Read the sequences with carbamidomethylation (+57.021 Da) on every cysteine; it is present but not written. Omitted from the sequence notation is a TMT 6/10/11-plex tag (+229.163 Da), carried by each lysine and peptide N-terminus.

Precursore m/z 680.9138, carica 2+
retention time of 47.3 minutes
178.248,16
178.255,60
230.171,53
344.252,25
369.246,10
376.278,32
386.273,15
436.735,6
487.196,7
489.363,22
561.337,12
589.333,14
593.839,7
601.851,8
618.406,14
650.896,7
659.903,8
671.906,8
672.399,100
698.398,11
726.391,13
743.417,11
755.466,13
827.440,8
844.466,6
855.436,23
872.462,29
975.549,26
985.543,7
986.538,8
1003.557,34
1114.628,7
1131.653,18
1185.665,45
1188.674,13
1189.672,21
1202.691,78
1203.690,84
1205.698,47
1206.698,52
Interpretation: RGYHEIK
Est. probability: 0.95
Monoisotopic mass: 1359.8029 Da
Mass error: +7.5 ppm
Cleavages seen: 5 of 6
Organism: Desulfitobacterium hafniense
Precursor neutral mass: 1359.813 Da
Order taken from the database: G2-Y3
Peak identities: 672.399 -> parent-17^2 | 230.171 -> cleaved tag | 376.278 -> y1 | 872.462 -> b5 | 975.549 -> y6 | 855.436 -> b5-17 | 489.363 -> y2 | 386.273 -> b1 | 618.406 -> y3 | 589.333 -> b3-17 | 755.466 -> y4 | 726.391 -> b4-17 | 743.417 -> b4 | 986.538 -> b6 isotope | 671.906 -> parent-18^2 | 487.196 -> int(GYHE) | 985.543 -> b6 | 436.735 -> b5^2 | 844.466 -> a5

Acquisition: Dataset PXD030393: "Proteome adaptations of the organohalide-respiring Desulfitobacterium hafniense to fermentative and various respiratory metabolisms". The sample derives from Desulfitobacterium hafniense DCB-2. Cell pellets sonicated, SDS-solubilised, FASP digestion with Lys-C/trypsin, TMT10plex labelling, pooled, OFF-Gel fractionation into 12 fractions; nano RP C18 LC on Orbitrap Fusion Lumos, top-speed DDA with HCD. For digestion, trypsin was used. Data were collected with HCD fragmentation on Orbitrap Fusion Lumos.